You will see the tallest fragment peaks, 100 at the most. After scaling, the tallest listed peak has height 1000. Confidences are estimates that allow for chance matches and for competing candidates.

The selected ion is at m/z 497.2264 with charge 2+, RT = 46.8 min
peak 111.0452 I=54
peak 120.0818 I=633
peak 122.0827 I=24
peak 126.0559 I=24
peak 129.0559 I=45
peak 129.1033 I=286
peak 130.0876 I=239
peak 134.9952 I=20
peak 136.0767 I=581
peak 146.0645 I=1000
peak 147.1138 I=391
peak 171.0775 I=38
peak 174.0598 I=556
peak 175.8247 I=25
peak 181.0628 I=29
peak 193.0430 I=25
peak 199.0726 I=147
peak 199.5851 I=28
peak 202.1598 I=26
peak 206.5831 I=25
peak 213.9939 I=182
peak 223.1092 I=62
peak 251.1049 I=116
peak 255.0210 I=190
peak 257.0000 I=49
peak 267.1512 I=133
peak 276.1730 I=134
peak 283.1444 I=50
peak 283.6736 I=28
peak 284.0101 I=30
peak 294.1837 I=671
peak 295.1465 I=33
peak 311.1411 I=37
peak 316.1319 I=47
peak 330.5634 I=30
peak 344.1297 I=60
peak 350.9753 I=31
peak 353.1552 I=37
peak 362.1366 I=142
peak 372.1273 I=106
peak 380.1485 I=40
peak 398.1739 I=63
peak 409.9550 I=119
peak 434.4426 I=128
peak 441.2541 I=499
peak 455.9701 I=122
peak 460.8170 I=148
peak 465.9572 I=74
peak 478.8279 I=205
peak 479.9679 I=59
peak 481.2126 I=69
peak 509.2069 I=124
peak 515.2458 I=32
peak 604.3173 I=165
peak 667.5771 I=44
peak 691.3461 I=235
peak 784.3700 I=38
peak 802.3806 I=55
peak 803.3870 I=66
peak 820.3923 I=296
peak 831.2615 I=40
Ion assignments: [(120.08, "Imm-F"), (129.10, "y1-H2O"), (130.09, "y1-NH3"), (136.08, "Imm-Y"), (146.06, "a1"), (147.11, "y1"), (174.06, "b1"), (223.11, "internal SY-CO"), (251.10, "internal SY"), (267.15, "internal FF-CO"), (276.17, "y2-H2O"), (283.14, "internal YF-CO"), (294.18, "y2"), (295.15, "internal FF"), (311.14, "internal YF"), (362.14, "a3"), (372.13, "b3-H2O"), (380.15, "internal ESY"), (398.17, "internal SYF"), (441.25, "y3"), (604.32, "y4"), (691.35, "y5"), (802.38, "y6-H2O"), (820.39, "y6")]
First choice: [Acetyl]-MESYFFK
Conf.: 0.99
Modifications: acetylation on the N-terminus
Calculated mass: 992.4314 Da
Precursor error: +6.9 ppm
Cleavages seen: 6 of 6
Protein match: Pleckstrin homology domain-containing family S member 1 (PLEKHS1, Q5SXH7)
Protein's organism: Homo sapiens
Measured neutral mass: 992.438 Da

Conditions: Derived from Homo sapiens. Fragmentation was done with HCD.